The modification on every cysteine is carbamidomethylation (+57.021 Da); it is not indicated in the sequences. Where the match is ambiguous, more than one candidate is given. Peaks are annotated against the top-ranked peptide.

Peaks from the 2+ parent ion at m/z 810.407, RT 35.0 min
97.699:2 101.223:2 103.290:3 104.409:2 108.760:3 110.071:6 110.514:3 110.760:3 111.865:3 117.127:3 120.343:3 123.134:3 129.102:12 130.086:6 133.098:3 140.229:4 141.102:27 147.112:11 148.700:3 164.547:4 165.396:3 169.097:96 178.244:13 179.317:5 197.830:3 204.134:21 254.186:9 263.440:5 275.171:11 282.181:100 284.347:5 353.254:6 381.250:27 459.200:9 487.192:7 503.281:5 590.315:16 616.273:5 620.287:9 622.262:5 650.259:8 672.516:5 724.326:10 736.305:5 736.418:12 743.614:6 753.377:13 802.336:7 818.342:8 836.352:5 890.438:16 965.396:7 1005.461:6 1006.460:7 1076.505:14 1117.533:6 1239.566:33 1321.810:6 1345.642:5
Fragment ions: {"y1 +K": 147.112, "y2 +G": 204.134, "y3 +A": 275.171, "y5 +VE": 503.281, "y6 +S": 590.315, "y7 +Y": 753.377, "y8 +H": 890.438, "y9 +D": 1005.461, "y10 +A": 1076.505, "y11 +Y": 1239.566, "y11^2+": 620.287, "b2 +(+26)-AA": 169.097, "b3 +L": 282.181, "b4 +V": 381.250, "b10": 1117.533, "b12 +VE": 1345.642, "y1-H2O": 129.102, "y1-NH3": 130.086, "a2": 141.102, "a3": 254.186, "a4": 353.254, "internal YADH": 487.192, "imm(H)": 110.071, "y9 iso1": 1006.460}
Leading candidate: (+26)-AALVYADHYSVEAGK
Estimated probability: 90%
Modified residues: an acetaldehyde adduct on the N-terminus | Theoretical neutral mass: 1618.7991 Da | Explained intensity: 73% | Backbone bonds with an ion: 12 of 14 | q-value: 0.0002 | Observed mass: 1618.799 Da

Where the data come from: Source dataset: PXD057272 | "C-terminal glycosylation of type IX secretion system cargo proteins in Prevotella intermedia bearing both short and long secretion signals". The sample comes from Prevotella intermedia ATCC 25611 = DSM 20706. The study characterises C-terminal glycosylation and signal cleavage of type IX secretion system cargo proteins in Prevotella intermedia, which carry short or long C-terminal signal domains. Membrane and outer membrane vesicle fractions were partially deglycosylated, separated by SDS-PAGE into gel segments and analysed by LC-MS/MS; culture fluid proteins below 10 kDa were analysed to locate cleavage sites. Sample details: strain: ATCC 25611; medium: brain-heart infusion and tryptic soy broth with hemin, vitamin K and cysteine; time: 24 h growth. The peptides come from proteins digested with trypsin. Data acquired on Orbitrap Fusion Lumos.